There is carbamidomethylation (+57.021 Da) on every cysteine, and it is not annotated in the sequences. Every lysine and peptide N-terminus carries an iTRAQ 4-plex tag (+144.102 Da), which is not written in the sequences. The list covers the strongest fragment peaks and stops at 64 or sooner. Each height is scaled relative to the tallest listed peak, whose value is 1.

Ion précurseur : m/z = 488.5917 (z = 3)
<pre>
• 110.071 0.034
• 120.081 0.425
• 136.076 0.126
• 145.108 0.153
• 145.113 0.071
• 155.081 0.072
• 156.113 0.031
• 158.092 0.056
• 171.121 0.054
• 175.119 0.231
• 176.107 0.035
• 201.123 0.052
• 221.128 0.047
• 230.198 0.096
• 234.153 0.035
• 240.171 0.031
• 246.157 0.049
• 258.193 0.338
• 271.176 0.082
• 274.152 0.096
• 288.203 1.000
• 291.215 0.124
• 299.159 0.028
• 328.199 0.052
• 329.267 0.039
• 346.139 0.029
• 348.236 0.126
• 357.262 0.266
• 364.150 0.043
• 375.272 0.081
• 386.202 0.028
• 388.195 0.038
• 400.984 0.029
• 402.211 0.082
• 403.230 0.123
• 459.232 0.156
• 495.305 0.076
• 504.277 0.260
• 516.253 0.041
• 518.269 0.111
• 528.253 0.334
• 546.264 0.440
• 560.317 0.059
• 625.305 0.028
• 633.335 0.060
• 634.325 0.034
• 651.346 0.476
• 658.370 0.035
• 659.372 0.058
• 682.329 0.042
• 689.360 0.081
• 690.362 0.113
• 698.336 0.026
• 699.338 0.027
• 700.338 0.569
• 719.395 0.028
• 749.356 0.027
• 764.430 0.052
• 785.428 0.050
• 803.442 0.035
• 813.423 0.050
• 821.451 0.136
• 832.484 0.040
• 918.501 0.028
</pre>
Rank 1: EQGSPGIFTDLR (99%)
Mods: only the fixed ones; Chemical formula: C61[13C]3H102N17[15N]O21; Calculated mass: 1462.7538 Da; Precursor mass error: -0.4 ppm; Intensity explained: 69%; Bond coverage: 11 of 11
Peak labels: 120.081 is imm F | 145.108 is intact tag | 155.081 is int(PG) | 158.092 is y(1)-NH3 | 175.119 is y(1) | 246.157 is a(1) | 271.176 is y(2)-NH3 | 274.152 is b(1) | 288.203 is y(2) | 346.139 is int(FTD-H2O) | 364.150 is int(FTD) | 386.202 is y(3)-NH3 | 402.211 is b(2) | 403.230 is y(3) | 459.232 is b(3) | 504.277 is y(4) | 518.269 is a(4) | 528.253 is b(4)-H2O | 546.264 is b(4) | 625.305 is b(5)-H2O | 633.335 is y(5)-H2O | 634.325 is y(5)-NH3 | 651.346 is y(5) | 682.329 is b(6)-H2O | 700.338 is b(6) | 764.430 is y(6) | 785.428 is a(7) | 803.442 is y(7)-H2O | 813.423 is b(7) | 821.451 is y(7) | 918.501 is y(8)

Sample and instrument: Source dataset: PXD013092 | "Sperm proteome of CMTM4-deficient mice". The sample derives from Mus musculus. Sample conditions: material: sperm; itraq mix: Cmtm4 knockout and wild type. The peptides result from digestion with trypsin. Instrument used: Q Exactive.